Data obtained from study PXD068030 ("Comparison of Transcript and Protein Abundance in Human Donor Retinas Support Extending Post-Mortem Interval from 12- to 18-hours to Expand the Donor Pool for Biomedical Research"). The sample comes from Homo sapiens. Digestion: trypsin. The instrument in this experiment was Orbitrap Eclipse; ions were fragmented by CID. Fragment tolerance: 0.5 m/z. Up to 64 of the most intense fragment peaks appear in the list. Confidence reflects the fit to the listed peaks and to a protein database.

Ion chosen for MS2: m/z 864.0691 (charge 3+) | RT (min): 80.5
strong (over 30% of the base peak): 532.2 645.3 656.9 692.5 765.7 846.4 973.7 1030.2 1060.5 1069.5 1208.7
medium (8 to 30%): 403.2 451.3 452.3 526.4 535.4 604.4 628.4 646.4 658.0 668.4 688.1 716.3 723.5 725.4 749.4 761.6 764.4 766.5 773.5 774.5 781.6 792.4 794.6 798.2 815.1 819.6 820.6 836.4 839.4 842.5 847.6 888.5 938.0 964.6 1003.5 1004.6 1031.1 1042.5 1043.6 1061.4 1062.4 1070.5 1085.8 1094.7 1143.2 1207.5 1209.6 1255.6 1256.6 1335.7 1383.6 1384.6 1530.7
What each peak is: {"403.2": "y3 +DIR", "532.2": "y4 +E", "645.3": "y5 +L", "716.3": "y6 +A", "773.5": "y7 +G", "888.5": "y8 +D", "1003.5": "y9 +D", "1060.5": "y10 +G", "1207.5": "y11 +F", "604.4": "y11^2+", "1335.7": "y13 +GA", "668.4": "y13^2+", "761.6": "y14^2+ +W", "725.4": "b3 +[+304.2071]-M[+15.9949]C[+57.0215]I", "839.4": "b4 +N", "1069.5": "b6 +TE", "1255.6": "b7 +W", "656.9": "b8^2+ +G", "1383.6": "b9 +A", "692.5": "b9^2+", "1530.7": "b10 +F", "765.7": "b10^2+", "794.6": "b11^2+ +G", "938.0": "b14^2+ +DDG", "973.7": "b15^2+ +A", "1030.2": "b16^2+ +L", "1094.7": "b17^2+ +E", "1208.7": "b19^2+ +DI", "1042.5": "y10-H2O", "964.6": "b15-H2O^2+", "1143.2": "b18-H2O^2+", "628.4": "b7^2+ or y5-NH3", "646.4": "y5 isotope", "774.5": "y7 isotope", "1004.6": "y9 isotope", "1061.4": "y10 isotope", "1070.5": "b6 isotope", "1256.6": "b7 isotope", "1384.6": "b9 isotope"}
Proposed peptides:
  [+304.2071]-M[+15.9949]C[+57.0215]INTEWGAFGDDGALEDIR: almost certain, 99%
Modified residues: a TMTpro tag on the N-terminus, oxidation on M1 and carbamidomethylation on C2
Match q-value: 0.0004
From protein: Hexokinase HKDC1 (HKDC1, Q2TB90)
Order taken from the database: M1-I3, T5-E6, D18-I19